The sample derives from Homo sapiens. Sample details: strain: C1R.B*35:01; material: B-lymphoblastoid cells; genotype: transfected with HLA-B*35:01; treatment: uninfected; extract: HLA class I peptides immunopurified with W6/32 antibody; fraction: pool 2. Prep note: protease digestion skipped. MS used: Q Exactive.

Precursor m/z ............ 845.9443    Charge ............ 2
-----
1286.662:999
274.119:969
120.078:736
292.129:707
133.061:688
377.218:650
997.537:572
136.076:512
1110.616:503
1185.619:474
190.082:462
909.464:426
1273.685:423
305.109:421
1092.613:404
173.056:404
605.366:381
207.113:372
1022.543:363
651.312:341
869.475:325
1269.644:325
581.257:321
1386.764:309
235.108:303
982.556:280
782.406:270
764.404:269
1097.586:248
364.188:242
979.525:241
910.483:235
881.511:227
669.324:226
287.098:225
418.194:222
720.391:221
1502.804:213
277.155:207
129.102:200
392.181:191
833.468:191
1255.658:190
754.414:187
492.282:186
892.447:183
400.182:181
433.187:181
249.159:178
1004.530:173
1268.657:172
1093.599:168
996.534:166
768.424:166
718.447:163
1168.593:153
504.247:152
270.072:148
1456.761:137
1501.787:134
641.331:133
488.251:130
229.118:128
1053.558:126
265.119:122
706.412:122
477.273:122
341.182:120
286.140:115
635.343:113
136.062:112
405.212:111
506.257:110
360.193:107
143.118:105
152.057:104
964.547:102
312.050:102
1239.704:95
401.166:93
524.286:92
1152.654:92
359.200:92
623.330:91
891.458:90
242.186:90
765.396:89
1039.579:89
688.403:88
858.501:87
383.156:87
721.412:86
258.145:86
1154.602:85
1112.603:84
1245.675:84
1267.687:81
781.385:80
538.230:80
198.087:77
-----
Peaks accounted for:
m/z 120.078: imm F
m/z 133.061: y1
m/z 136.076: imm Y
m/z 173.056: y2-NH3
m/z 190.082: y2
m/z 207.113: a2
m/z 229.118: internal-LD
m/z 235.108: b2
m/z 242.186: internal-LK
m/z 249.159: internal-YL-CO
m/z 258.145: internal-SGL
m/z 265.119: internal-TY
m/z 274.119: b3-H2O
m/z 277.155: internal-YL
m/z 286.140: internal-LDG
m/z 287.098: y3-H2O
m/z 292.129: b3
m/z 305.109: y3
m/z 364.188: internal-SLY
m/z 377.218: a4
m/z 392.181: internal-YLD
m/z 400.182: y4-H2O
m/z 401.166: y4-NH3
m/z 405.212: b4
m/z 418.194: y4
m/z 477.273: internal-SLYL
m/z 488.251: b5-H2O
m/z 492.282: internal-YLKS
m/z 506.257: b5
m/z 581.257: y5
m/z 641.331: a6
m/z 651.312: b6-H2O
m/z 669.324: b6
m/z 754.414: a7
m/z 764.404: b7-H2O
m/z 782.406: b7
m/z 891.458: y8-H2O
m/z 892.447: y8-NH3
m/z 909.464: y8
m/z 979.525: b9-H2O
m/z 997.537: b9
m/z 1004.530: y9-H2O
m/z 1022.543: y9
m/z 1092.613: b10-H2O
m/z 1093.599: b10-NH3
m/z 1110.616: b10
m/z 1168.593: y10-NH3
m/z 1185.619: y10
m/z 1255.658: b11-H2O
m/z 1268.657: y11-H2O
m/z 1269.644: y11-NH3
m/z 1273.685: b11
m/z 1286.662: y11
m/z 1386.764: b12
m/z 1456.761: y13
m/z 1501.787: b13
Interpretation: FSGLTYLKSLYLDGN, probability 0.99
Mods: none; Elemental formula: C79H119N17O24; Theoretical neutral mass: 1689.8614 Da; Bonds covered: 12 of 14; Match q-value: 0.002; Protein match: Toll-like receptor 7 (TLR7, Q9NYK1); Location: 123-137; Protein's organism: Homo sapiens; Precursor neutral mass: 1689.874 Da